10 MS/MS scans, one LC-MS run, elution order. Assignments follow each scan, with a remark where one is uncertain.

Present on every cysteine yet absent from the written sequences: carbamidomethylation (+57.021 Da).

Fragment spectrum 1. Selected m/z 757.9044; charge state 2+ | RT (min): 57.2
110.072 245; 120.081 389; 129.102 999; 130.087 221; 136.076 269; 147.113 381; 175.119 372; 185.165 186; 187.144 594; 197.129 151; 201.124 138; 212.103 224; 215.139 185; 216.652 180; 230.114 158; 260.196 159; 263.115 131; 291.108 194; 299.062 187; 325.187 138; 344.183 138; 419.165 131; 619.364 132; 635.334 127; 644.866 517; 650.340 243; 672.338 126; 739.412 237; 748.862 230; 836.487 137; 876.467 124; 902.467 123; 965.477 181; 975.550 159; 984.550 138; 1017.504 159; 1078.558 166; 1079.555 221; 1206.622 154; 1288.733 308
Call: RENLEFIDVH(+15.99)VK (35%)
Measured neutral mass: 1513.794 Da
Assigned peaks:
mz,ion
147.113,y1
902.467,b7
1017.504,b8
129.102,y1-H2O
130.087,y1-NH3
110.072,immonium H
120.081,immonium F

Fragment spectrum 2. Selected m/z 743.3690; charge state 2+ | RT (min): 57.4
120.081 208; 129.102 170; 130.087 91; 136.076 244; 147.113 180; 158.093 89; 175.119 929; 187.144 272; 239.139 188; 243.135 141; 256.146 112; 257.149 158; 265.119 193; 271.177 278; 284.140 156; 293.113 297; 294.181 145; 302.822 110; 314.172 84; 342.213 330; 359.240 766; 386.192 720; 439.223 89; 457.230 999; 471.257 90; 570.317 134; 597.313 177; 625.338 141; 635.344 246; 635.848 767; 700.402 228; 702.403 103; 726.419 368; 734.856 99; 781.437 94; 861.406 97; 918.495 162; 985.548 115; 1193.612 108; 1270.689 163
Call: YEFQHRPSFFK (99%)
Modified residues: none
Bond coverage: 6 of 10
Measured neutral mass: 1484.723 Da
Assigned peaks:
mz,ion
147.113,y1
294.181,y2
625.338,y5
781.437,y6
918.495,y7
1193.612,y9
597.313,y9++
293.113,b2
861.406,b6
129.102,y1-H2O
130.087,y1-NH3
265.119,a2
734.856,precursor-NH3++
120.081,immonium F
136.076,immonium Y

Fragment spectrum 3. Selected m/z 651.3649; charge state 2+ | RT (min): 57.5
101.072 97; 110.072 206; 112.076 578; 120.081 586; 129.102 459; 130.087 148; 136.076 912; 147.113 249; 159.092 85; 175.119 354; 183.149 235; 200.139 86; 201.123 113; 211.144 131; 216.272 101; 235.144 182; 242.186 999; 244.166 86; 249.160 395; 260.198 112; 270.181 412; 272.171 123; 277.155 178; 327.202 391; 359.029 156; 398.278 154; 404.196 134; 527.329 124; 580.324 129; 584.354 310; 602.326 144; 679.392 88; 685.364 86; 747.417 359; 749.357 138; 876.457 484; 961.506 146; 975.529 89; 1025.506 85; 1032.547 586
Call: K(+27.99)LGVEYGPAAIR (85%)
Modified residues: formylation on K1
Bond coverage: 7 of 11
Source protein: Arginase-2, mitochondrial (Arg2, O08691)
Protein positions: 39-50
Measured neutral mass: 1300.715 Da
Assigned peaks:
mz,ion
175.119,y1
527.329,y5
584.354,y6
747.417,y7
876.457,y8
975.529,y9
1032.547,y10
270.181,b2
327.202,b3
129.102,a1
242.186,a2
136.076,immonium Y

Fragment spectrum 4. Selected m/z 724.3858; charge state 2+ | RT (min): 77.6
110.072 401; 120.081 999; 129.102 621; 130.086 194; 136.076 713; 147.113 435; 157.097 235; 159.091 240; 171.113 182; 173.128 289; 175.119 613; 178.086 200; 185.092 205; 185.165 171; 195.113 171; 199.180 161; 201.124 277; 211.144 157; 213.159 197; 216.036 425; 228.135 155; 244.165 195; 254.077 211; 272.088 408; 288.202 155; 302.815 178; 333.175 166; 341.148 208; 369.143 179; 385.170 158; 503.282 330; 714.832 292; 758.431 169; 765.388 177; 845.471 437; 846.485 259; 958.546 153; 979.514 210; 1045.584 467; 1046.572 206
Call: DSSISLSAAIGLGEK (99%)
Modified residues: none
Bond coverage: 7 of 14
Source protein: Chloride intracellular channel protein (Clic5, A0A668KLB7)
Protein positions: 227-241
Measured neutral mass: 1446.757 Da
Assigned peaks:
mz,ion
147.113,y1
333.175,y3
503.282,y5
758.431,y8
845.471,y9
958.546,y10
1045.584,y11
129.102,y1-H2O
130.086,y1-NH3
272.088,b3-H2O
385.170,b4-H2O
228.135,int(GLG)

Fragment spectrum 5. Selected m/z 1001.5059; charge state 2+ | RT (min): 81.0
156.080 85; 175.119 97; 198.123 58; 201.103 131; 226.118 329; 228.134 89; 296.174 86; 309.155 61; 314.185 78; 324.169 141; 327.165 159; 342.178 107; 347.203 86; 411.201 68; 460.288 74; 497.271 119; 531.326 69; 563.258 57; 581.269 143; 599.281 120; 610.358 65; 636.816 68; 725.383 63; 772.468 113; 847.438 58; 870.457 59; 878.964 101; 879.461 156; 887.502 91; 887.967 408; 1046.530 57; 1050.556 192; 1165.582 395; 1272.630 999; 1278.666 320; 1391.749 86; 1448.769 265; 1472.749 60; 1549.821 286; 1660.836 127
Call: (+42.01)-WLSTSIPEAQWQSSLAR (35%)
Measured neutral mass: 2000.997 Da
Assigned peaks:
mz,ion
175.119,y1
847.438,y7
1046.530,y9
1272.630,y11
636.816,y11++
1472.749,y13
1660.836,y15
342.178,b2
324.169,b2-H2O
411.201,b3-H2O
599.281,b5-H2O
201.103,a1
314.185,a2

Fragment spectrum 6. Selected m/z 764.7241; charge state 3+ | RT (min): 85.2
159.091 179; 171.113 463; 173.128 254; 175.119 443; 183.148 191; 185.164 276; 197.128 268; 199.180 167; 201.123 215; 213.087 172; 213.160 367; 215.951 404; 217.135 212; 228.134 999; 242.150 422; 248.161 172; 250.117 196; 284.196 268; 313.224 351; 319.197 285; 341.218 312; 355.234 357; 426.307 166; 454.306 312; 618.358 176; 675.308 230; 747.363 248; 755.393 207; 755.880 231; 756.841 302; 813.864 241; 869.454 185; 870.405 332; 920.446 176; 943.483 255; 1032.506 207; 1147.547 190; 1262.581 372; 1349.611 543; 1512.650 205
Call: VAGLLVLNYSN(+0.98)DYNHWLATK (98%)
Modified residues: deamidation on N11
Bond coverage: 14 of 19
Source protein: Carbamoyl-phosphate synthase [ammonia], mitochondrial (Cps1, Q8C196)
Protein positions: 128-147
Measured neutral mass: 2291.150 Da
Assigned peaks:
mz,ion
248.161,y2
319.197,y3
618.358,y5
869.454,y7
1147.547,y9
1262.581,y10
1349.611,y11
675.308,y11++
756.841,y12++
813.864,y13++
870.405,y14++
171.113,b2
228.134,b3
341.218,b4
454.306,b5
313.224,a4
426.307,a5
185.164,int(LV-CO)
213.160,int(LV)
242.150,int(AGL)
284.196,int(GLL)
355.234,int(AGLL)
159.091,immonium W

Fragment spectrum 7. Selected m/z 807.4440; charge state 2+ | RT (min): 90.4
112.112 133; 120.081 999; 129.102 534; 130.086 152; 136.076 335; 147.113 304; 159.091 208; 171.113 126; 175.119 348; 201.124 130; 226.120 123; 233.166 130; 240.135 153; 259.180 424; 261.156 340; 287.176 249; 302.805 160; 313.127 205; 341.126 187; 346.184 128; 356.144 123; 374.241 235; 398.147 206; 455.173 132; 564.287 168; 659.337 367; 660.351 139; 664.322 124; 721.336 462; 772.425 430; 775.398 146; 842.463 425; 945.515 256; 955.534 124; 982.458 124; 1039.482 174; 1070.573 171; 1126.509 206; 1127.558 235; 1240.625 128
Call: (+26.02)-FLEKDIPEEILNK (85%)
Modified residues: an acetaldehyde adduct on the N-terminus
Bond coverage: 8 of 12
Source protein: Sulfotransferase 1 family member D1 (Sult1d1, Q3UZZ6)
Protein positions: 210-222
Measured neutral mass: 1612.873 Da
Assigned peaks:
mz,ion
147.113,y1
261.156,y2
374.241,y3
842.463,y7
955.534,y8
1070.573,y9
287.176,b2
659.337,b5
772.425,b6
1127.558,b9
564.287,b9++
1240.625,b10
129.102,y1-H2O
130.086,y1-NH3
259.180,a2
356.144,int(PEE)
120.081,immonium F

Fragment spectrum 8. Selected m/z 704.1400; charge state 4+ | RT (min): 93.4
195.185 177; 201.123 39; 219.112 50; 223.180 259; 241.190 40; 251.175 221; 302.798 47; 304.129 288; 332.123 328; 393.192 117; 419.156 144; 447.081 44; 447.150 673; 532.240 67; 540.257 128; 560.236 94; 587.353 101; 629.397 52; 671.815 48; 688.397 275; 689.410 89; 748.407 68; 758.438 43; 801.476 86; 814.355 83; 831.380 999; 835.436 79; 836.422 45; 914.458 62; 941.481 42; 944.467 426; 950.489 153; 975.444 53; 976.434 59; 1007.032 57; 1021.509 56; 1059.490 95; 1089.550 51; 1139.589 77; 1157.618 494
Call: no confident match
Measured neutral mass: 2812.531 Da

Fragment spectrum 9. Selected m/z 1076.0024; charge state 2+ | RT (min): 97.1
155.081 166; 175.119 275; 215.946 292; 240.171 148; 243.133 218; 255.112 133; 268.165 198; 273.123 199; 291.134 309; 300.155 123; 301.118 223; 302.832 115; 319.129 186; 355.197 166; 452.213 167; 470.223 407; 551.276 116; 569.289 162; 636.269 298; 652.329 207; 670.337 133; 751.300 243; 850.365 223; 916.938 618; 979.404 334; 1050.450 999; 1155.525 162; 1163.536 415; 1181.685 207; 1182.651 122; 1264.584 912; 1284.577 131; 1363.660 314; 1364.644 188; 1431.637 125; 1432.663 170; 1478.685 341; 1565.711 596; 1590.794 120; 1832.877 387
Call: (+42.01)-EFPGLSDVTIAEVDCTAER (75%)
Measured neutral mass: 2149.990 Da
Assigned peaks:
mz,ion
175.119,y1
636.269,y5
751.300,y6
850.365,y7
979.404,y8
1050.450,y9
1163.536,y10
1264.584,y11
1363.660,y12
1478.685,y13
1565.711,y14
1832.877,y17
916.938,y17++
319.129,b2
301.118,b2-H2O
291.134,a2
155.081,int(PG)
268.165,int(PGL)
300.155,int(AEV)
355.197,int(PGLS)
470.223,int(PGLSD)
569.289,int(PGLSDV)

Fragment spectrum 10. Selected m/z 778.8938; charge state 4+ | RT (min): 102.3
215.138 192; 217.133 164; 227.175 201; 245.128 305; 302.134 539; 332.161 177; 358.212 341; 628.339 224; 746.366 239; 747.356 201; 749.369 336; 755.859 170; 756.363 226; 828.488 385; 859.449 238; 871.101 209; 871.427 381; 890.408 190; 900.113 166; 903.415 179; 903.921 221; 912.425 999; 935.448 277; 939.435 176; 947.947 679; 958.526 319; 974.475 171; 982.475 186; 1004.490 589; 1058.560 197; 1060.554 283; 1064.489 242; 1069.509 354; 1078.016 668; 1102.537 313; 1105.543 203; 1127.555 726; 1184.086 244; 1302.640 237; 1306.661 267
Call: TAELSPFIVFIAPTDQGTQTEALQQLQK plus a calcium ion in place of two protons (+37.947 Da), site not determined (40%)
Measured neutral mass: 3111.546 Da
Assigned peaks:
mz,ion
828.488,y7
755.859,y13++
912.425,y16++
947.947,y17++
1004.490,y18++
1078.016,y19++
1127.555,y20++
1184.086,y21++
302.134,b3
746.366,b7
859.449,b8
958.526,b9
747.356,y13-NH3++
903.415,y16-H2O++
903.921,y16-NH3++
939.435,y17-NH3++
1069.509,y19-NH3++
217.133,int(PF-CO)
245.128,int(PF)
332.161,int(SPF)
358.212,int(PFI)
756.363,y13++ M+1

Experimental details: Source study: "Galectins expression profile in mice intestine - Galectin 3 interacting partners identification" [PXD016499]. Sample organism: Mus musculus. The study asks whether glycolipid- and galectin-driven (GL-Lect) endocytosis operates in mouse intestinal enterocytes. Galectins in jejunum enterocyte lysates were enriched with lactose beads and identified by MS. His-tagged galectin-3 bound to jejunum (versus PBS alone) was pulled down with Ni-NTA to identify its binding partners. The sample: strain: C57BL/6; material: jejunum enterocytes. The digesting enzyme was trypsin. MS2 fragmentation method: HCD.